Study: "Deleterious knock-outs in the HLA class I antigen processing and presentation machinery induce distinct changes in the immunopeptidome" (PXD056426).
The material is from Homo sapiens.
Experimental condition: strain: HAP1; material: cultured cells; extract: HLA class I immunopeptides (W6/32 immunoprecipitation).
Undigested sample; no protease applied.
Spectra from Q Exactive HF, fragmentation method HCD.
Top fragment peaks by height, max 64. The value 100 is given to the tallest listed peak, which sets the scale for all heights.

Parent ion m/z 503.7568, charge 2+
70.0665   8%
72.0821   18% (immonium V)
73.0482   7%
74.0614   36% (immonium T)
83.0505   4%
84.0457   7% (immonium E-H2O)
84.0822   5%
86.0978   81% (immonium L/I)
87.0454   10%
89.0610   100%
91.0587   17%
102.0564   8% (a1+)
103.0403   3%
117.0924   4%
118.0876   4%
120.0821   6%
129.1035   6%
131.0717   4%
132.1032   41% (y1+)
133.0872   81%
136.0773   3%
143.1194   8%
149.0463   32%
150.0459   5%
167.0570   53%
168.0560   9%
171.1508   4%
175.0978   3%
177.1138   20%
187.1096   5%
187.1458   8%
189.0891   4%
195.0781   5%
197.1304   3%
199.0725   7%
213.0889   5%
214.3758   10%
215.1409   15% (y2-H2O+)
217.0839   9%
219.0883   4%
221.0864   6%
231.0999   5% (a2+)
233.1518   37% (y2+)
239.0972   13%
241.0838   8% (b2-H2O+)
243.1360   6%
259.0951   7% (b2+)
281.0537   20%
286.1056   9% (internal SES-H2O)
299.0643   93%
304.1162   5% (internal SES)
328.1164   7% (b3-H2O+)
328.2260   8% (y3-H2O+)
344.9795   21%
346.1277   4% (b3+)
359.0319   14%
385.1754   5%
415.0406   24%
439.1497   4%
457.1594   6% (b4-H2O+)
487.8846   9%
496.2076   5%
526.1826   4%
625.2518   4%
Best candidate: EESESVLTL [99%]
Modified residues: none
Calculated mass: 1005.4866 Da
Mass error: +12.3 ppm
Share of listed intensity explained: 31%
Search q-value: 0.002